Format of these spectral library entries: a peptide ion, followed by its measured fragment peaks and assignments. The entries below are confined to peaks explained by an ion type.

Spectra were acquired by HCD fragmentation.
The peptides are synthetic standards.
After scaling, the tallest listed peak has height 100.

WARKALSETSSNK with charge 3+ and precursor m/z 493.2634
peak 129.102 / 100 "y1-H2O"
peak 130.086 / 29 "y1-NH3"
peak 147.113 / 29 "y1"
peak 159.092 / 75 "Imm-W"
peak 171.077 / 10 "internal-TS-H2O"
peak 189.087 / 19 "internal-TS"
peak 217.082 / 18 "internal-SE"
peak 244.129 / 15 "y2-NH3"
peak 261.156 / 28 "y2"
peak 298.177 / 16 "b5-H2O^2"
peak 298.671 / 12 "b5-NH3^2"
peak 307.181 / 11 "b5^2"
peak 348.188 / 24 "y3"
peak 355.210 / 25 "b6-NH3^2"
peak 435.218 / 32 "y4"
peak 536.268 / 41 "y5"
peak 542.319 / 15 "b4"
peak 585.360 / 12 "a5"
peak 596.332 / 12 "b5-NH3"
peak 613.357 / 25 "b5"
peak 646.352 / 15 "y12^2"
peak 665.312 / 18 "y6"
peak 698.446 / 16 "a6"
peak 726.441 / 13 "b6"
peak 752.341 / 29 "y7"
Conf.: high, 99%

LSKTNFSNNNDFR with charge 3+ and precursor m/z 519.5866
peak 120.081 / 43 "Imm-F"
peak 173.129 / 18 "a2"
peak 175.119 / 12 "y1"
peak 201.123 / 19 "b2"
peak 216.134 / 14 "internal-SK"
peak 322.187 / 100 "y2"
peak 437.214 / 32 "y3"
peak 513.912 / 35 "precursor-NH3^3"
peak 544.310 / 16 "b5"
peak 551.256 / 51 "y4"
peak 648.274 / 13 "y5-NH3"
peak 665.301 / 74 "y5"
peak 670.305 / 23 "y11-NH3^2"
peak 678.818 / 28 "y11^2"
peak 691.379 / 25 "b6"
peak 713.330 / 11 "y12-H2O^2"
peak 713.822 / 70 "y12-NH3^2"
peak 722.334 / 84 "y12^2"
peak 762.316 / 29 "y6-NH3"
peak 778.409 / 13 "b7"
peak 779.342 / 78 "y6"
peak 849.348 / 20 "y7-NH3"
peak 866.376 / 29 "y7"
Conf.: high, 99%

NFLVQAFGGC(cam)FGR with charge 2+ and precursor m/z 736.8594
peak 120.081 / 9 "Imm-F"
peak 175.119 / 4 "y1"
peak 185.165 / 5 "internal-LV-CO"
peak 213.160 / 3 "internal-LV"
peak 228.134 / 4 "internal-VQ"
peak 232.141 / 5 "y2"
peak 233.165 / 2 "internal-FL-CO"
peak 234.124 / 56 "a2"
peak 245.092 / 3 "b2-NH3"
peak 261.160 / 4 "internal-FL"
peak 262.119 / 62 "b2"
peak 299.172 / 3 "internal-VQA"
peak 341.218 / 3 "internal-LVQ"
peak 347.209 / 7 "a3"
peak 357.192 / 9 "b3-H2O"
peak 358.175 / 8 "b3-NH3"
peak 362.182 / 2 "y3-NH3"
peak 375.203 / 100 "b3"
peak 379.209 / 4 "y3"
peak 457.246 / 2 "b4-NH3"
peak 474.271 / 7 "b4"
peak 539.239 / 3 "y4"
peak 596.261 / 10 "y5"
peak 636.257 / 2 "y6-NH3"
peak 653.283 / 38 "y6"
peak 673.368 / 3 "b6"
peak 783.325 / 2 "y7-NH3"
peak 800.352 / 47 "y7"
peak 871.389 / 53 "y8"
peak 982.423 / 17 "y9-NH3"
peak 999.447 / 76 "y9"
peak 1098.516 / 51 "y10"
peak 1211.600 / 19 "y11"
Conf.: high, 99%

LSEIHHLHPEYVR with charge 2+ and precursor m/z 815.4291
peak 110.071 / 10 "Imm-H"
peak 175.119 / 20 "y1"
peak 251.148 / 5 "internal-IH"
peak 312.155 / 16 "b3-H2O"
peak 330.166 / 16 "b3"
peak 388.211 / 7 "internal-IHH"
peak 437.251 / 13 "y3"
peak 467.225 / 5 "internal-SEIH"
peak 525.778 / 18 "y8^2"
peak 552.316 / 24 "a5"
peak 580.308 / 47 "b5"
peak 594.309 / 67 "y9^2"
peak 650.851 / 20 "y10^2"
peak 663.347 / 100 "y5"
peak 689.377 / 16 "a6"
peak 715.371 / 11 "y11^2"
peak 717.370 / 40 "b6"
peak 758.888 / 10 "y12^2"
peak 759.388 / 11 "y12^2+i"
peak 800.405 / 97 "y6"
peak 806.421 / 47 "precursor-H2O^2"
peak 830.448 / 53 "b7"
peak 913.491 / 56 "y7"
peak 967.510 / 41 "b8"
peak 1050.548 / 81 "y8"
peak 1187.606 / 25 "y9"
peak 1193.609 / 7 "b10"
Conf.: high, 99%